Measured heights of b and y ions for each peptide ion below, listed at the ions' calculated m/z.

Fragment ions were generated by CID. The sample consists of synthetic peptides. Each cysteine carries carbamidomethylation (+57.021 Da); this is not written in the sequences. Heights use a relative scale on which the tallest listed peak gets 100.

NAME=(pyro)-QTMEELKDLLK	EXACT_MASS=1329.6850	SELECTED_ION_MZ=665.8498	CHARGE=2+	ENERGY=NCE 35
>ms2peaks
260.197: 16% y2
344.127: 17% b3
365.247: 3% y6++
373.281: 48% y3
422.199: 3% b7++
429.768: 5% y7++
473.170: 19% b4
488.308: 46% y4
494.290: 11% y8++
536.255: 4% b9++
559.810: 29% y9++
592.797: 7% b10++
602.213: 41% b5
610.334: 8% y10++
616.403: 59% y5
715.297: 19% b6
729.487: 73% y6
843.392: 4% b7
858.529: 51% y7
958.419: 100% b8
987.572: 15% y8
1071.503: 32% b9
1184.587: 19% b10
//

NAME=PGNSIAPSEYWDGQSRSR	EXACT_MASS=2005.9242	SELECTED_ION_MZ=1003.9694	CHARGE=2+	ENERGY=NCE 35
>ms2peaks
356.156: 2% b4
469.241: 2% b5
505.284: 5% y4
540.278: 4% b6
577.771: 2% y9++
637.330: 1% b7
690.364: 100% y6
734.334: 7% y12++
769.853: 5% y13++
805.391: 2% y7
826.395: 5% y14++
853.405: 5% b9
869.911: 5% y15++
926.932: 5% y16++
955.443: 2% y17++
1016.468: 2% b10
1154.534: 6% y9
1202.548: 2% b11
1317.575: 68% b12
1467.661: 3% y12
1538.698: 2% y13
1745.788: 1% b16
1832.820: 2% b17
//

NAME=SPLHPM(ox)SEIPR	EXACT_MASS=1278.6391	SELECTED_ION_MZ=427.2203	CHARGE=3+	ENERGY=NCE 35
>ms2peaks
175.119: 4% y1
185.092: 12% b2
257.653: 1% y4++
266.648: 1% b5++
272.172: 16% y2
298.176: 4% b3
340.165: 12% b6++
374.687: 5% y6++
383.681: 5% b7++
385.256: 16% y3
435.235: 15% b4
448.203: 6% b8++
491.742: 22% y8++
504.745: 4% b9++
514.298: 6% y4
532.288: 10% b5
548.284: 100% y9++
553.271: 4% b10++
596.811: 44% y10++
601.330: 33% y5
679.323: 1% b6
748.366: 4% y6
845.419: 14% y7
895.398: 2% b8
//